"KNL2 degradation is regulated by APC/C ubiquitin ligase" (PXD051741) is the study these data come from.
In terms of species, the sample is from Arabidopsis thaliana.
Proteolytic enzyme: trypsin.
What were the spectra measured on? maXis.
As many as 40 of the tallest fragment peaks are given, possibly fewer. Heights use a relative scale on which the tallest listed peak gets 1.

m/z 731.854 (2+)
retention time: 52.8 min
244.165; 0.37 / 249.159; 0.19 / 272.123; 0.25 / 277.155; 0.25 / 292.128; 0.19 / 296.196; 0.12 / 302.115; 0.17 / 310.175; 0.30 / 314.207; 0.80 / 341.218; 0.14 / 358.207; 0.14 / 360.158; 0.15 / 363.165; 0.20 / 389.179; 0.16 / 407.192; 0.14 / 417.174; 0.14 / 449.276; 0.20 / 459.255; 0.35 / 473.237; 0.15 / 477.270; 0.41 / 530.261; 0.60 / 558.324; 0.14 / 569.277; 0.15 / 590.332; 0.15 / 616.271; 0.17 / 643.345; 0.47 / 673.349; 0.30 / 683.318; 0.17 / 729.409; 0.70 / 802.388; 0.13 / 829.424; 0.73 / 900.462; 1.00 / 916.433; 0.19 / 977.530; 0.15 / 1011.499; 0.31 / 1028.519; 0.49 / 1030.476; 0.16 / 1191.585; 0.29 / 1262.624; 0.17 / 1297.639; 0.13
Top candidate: EAAYQAWLGYYK (99%)
Modified residues: none
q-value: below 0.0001
Neutral mass: 1461.693 Da
Annotation: 900.46 = y7 | 829.42 = y6 | 530.26 = y4 | 1028.52 = y8 | 643.35 = y5 | 1011.50 = y8-NH3 | 310.18 = y2 | 1191.59 = y9 | 272.12 = b3 | 363.17 = internal AYQ | 292.13 = internal YQ | 616.27 = b6-H2O | 1262.62 = y10 | 473.24 = y3 | 417.17 = b4-H2O